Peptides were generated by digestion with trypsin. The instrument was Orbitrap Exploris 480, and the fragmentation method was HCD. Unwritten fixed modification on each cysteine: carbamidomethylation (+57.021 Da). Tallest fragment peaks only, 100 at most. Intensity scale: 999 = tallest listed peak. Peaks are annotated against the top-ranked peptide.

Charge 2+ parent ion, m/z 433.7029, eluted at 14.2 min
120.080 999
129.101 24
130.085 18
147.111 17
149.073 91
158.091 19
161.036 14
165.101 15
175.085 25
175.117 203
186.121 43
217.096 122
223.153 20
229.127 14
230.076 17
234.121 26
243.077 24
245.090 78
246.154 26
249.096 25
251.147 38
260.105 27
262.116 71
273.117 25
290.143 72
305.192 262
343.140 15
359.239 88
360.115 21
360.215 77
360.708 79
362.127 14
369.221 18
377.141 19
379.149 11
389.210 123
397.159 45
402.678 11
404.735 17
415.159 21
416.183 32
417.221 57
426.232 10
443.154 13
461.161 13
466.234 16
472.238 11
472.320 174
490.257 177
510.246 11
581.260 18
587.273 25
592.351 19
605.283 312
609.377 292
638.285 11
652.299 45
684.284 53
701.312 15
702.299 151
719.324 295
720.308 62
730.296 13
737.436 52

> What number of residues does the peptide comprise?
Peptide length = 7 residues.

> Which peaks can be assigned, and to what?
| m/z | ion |
|---|---|
| 175.117 | y(1) |
| 290.143 | y(2) |
| 389.210 | y(3) |
| 490.257 | y(4) |
| 605.283 | y(5) |
| 719.324 | y(6) |
| 262.116 | b(2) |
| 377.141 | b(3) |
| 158.091 | y(1)-NH3 |
| 273.117 | y(2)-NH3 |
| 587.273 | y(5)-H2O |
| 701.312 | y(6)-H2O |
| 702.299 | y(6)-NH3 |
| 245.090 | b(2)-NH3 |
| 360.115 | b(3)-NH3 |
| 461.161 | b(4)-NH3 |
| 234.121 | a(2) |
| 230.076 | int ND |
| 120.080 | imm. F |

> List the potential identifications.
FNDTVDR
ID confidence: 0.99
Runners-up: nothing close

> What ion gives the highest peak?
m/z 120.080 = imm. F; the immonium ion of phenylalanine.

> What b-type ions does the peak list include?
b2 and b3.

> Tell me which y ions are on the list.
y1, y2, y3, y4, y5 and y6.

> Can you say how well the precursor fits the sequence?
Calculation gives m/z 433.7038, hence an error of -2.0 ppm.